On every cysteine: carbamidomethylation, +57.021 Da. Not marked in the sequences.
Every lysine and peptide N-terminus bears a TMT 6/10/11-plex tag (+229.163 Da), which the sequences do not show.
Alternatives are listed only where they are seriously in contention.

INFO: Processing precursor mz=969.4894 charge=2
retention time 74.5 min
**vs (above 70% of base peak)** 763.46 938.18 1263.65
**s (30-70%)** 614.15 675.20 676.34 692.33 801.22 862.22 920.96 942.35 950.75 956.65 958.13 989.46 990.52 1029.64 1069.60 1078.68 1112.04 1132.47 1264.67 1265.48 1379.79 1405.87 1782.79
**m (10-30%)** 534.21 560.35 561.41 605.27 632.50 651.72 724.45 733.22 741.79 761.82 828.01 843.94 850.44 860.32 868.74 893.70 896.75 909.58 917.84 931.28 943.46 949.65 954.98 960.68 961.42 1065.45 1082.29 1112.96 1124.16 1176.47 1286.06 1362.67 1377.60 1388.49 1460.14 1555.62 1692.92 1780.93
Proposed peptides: {"QSDDWQWASASAK": "very high, 99%"}
Modified residues: only the fixed ones
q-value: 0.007
Precursor neutral mass: 1936.964 Da
Residues whose order the peaks leave open: Q1-D3, W5-Q6, S11-K13
Annotated peaks: 534.21 is y(3), 560.35 is b(3), 605.27 is y(4), 632.50 is y(9)^2, 675.20 is b(4), 692.33 is y(5), 763.46 is y(6), 949.65 is y(7), 960.68 is prec-H2O^2, 989.46 is b(6), 1263.65 is y(9), 1264.67 is y(9)+i

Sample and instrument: Taxonomy: Homo sapiens. Sample details: fraction: 2. Proteins were subjected to digestion with trypsin. Measured on Orbitrap Fusion Lumos (CID). Fragment m/z values are accurate only to about 0.5.